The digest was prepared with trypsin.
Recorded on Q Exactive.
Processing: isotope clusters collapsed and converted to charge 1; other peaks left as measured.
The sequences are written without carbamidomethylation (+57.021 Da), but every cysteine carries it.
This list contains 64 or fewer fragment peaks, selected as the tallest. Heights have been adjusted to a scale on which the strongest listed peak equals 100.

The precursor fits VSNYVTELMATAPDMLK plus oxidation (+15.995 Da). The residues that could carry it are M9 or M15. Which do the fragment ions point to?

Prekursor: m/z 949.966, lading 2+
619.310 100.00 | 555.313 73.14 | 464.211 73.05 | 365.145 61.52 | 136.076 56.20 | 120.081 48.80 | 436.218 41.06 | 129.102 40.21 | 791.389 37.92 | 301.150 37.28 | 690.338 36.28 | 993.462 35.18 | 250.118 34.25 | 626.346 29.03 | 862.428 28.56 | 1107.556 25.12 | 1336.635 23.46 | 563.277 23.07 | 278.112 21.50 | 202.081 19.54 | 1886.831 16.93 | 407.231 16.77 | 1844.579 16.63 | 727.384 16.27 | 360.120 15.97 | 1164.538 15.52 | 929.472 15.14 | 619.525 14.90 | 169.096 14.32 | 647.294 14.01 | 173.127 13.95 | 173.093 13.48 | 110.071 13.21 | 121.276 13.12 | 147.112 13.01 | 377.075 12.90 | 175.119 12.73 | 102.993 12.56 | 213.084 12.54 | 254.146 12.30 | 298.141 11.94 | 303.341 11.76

Localization to M15 is in line with y5 at 619.310, y6 at 690.338 and y8 at 862.428; localization to M9 is not. site: M15 | peptide: VSNYVTELMATAPDM[Oxidation]LK.

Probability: 0.99
Fragment annotation: 147.112: y1, 407.231: y3, 619.310: y5, 690.338: y6, 791.389: y7, 862.428: y8, 993.462: y9, 1336.635: y12, 301.150: b3, 464.211: b4, 563.277: b5, 129.102: y1-H2O, 555.313: y5-CH4SO, 626.346: y6-CH4SO, 929.472: y9-CH4SO, 169.096: b2-H2O, 647.294: b6-NH3, 436.218: a4, 202.081: int SN, 213.084: int PD, 250.118: int NY-CO, 278.112: int NY, 360.120: int PDM[Oxidation], 365.145: int SNY, 136.076: imm(Y)